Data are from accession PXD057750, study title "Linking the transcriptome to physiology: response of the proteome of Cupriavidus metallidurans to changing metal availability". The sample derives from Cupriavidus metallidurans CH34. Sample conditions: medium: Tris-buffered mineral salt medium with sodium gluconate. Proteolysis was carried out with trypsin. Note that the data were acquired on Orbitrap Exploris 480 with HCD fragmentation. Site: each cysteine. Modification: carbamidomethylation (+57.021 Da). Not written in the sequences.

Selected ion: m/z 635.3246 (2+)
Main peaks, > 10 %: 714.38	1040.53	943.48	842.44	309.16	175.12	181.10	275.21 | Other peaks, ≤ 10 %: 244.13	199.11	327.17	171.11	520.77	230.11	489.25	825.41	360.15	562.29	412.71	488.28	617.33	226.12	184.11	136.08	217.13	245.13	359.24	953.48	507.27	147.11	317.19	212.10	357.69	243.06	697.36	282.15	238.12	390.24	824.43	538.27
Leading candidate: AGTPTQPEELAR [99%]
Modified residues: none
Molecular formula: C53H88N16O20
Error: -1.1 ppm
Intensity explained: 75%
Cleavages seen: 7 of 11
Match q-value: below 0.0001
Protein's organism: Cupriavidus metallidurans
Neutral mass: 1268.635 Da
Residues the ladder does not order: A1-T3, P7-E8, L10-A11
Ions assigned: {"171.11": "TP-CO internal", "175.12": "y1", "181.10": "TP-H2O internal", "199.11": "TP internal", "212.10": "b3-H2O", "226.12": "QP internal", "230.11": "b3", "309.16": "b4-H2O", "327.17": "b4", "357.69": "y6++", "359.24": "y3", "412.71": "y7-H2O++", "488.28": "y4", "520.77": "y9++", "538.27": "b6-H2O", "562.29": "y10-H2O++", "697.36": "y6-NH3", "714.38": "y6", "824.43": "y7-H2O", "825.41": "y7-NH3", "842.44": "y7", "943.48": "y8", "1040.53": "y9"}